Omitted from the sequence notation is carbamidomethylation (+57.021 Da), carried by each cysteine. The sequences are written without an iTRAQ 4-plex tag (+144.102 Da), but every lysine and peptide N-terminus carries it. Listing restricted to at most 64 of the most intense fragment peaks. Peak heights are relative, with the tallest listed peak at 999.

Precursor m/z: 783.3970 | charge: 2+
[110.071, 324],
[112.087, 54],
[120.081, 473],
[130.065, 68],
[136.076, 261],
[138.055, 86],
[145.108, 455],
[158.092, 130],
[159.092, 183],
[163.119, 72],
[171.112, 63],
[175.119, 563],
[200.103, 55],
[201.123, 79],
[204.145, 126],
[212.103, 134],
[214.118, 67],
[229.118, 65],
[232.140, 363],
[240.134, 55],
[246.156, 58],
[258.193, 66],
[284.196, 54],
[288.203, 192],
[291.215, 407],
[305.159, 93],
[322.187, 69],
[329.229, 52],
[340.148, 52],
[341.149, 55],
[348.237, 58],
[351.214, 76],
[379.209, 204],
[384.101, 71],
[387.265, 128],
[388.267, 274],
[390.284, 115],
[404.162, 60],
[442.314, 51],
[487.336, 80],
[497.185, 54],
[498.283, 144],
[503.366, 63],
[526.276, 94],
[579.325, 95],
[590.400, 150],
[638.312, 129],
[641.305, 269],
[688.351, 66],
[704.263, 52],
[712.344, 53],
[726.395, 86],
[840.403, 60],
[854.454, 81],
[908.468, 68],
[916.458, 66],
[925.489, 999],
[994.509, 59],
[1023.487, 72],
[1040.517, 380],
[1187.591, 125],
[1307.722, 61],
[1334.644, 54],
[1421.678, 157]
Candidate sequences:
#1 SFFN(+0.98)AQFGSLFR | 99%
Monoisotopic mass: 1564.7796 Da
Mass error: -0.1 ppm
Bond coverage: 9 of 11
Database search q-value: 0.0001
Species: Mus musculus
Order not fixed by the main ion series: G8-L10
Fragment assignments:
- y8, 925.489
- y1, 175.119
- imm F, 120.081
- cleaved tag, 145.108
- y9, 1040.517
- b1, 232.140
- b4, 641.305
- b2, 379.209
- a3, 498.283
- y1-NH3, 158.092
- a1, 204.145
- y10, 1187.591
- y5, 579.325
- b3, 526.276
- y2-NH3, 305.159
- y6, 726.395
- y7, 854.454
- int. SL, 201.123
- a2, 351.214
- y9-NH3, 1023.487
- y2, 322.187
- y8-NH3, 908.468
- b6, 840.403
- int. AQ, 200.103
- imm R-NH3, 112.087
- y11, 1334.644
- b5, 712.344

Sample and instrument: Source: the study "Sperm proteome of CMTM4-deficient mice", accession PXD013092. This sample is of Mus musculus origin. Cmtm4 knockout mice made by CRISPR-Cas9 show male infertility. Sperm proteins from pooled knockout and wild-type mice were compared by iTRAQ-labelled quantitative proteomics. Sample details: material: sperm; itraq mix: Cmtm4 knockout and wild type. Digestion of the proteins employed trypsin. Spectrometer: Q Exactive.